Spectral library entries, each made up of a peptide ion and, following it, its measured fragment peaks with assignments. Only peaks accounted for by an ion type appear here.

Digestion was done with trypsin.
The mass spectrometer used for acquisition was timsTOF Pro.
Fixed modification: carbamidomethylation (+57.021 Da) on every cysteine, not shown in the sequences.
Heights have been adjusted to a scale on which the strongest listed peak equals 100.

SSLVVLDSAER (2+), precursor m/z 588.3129
270.143:13 b3-H2O
288.151:9 b3
312.226:3 LVV internal
359.224:8 a4
387.221:17 b4
462.233:11 y4
486.284:6 b5
577.254:26 y5
599.376:2 b6
672.330:2 y6-H2O
690.338:65 y6
772.393:2 y7-NH3
789.406:100 y7
888.470:51 y8
1001.552:6 y9
Confidence in the match: high, 99%

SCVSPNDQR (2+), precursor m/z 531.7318
220.075:2 a2
248.068:9 b2
303.174:6 y2
347.137:6 b3
416.154:2 b4-H2O
434.170:8 b4
455.186:1 PNDQ internal
629.297:62 y5
699.308:7 y6-NH3
716.328:100 y6
815.396:64 y7
Confidence in the match: fairly high, 95%

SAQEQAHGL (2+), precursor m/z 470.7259
326.178:34 y3
329.143:4 AQE internal
337.159:6 QAH internal
368.158:5 b7-NH3(2+)
397.217:25 y4
416.181:5 b4
457.201:4 AQEQ internal
466.201:9 EQAH internal
508.248:28 y5-NH3
525.276:34 y5
636.305:31 y6-H2O
654.316:100 y6
764.362:67 y7-H2O
765.350:89 y7-NH3
782.376:77 y7
836.378:8 y8-NH3
853.413:19 y8
Confidence in the match: high, 99%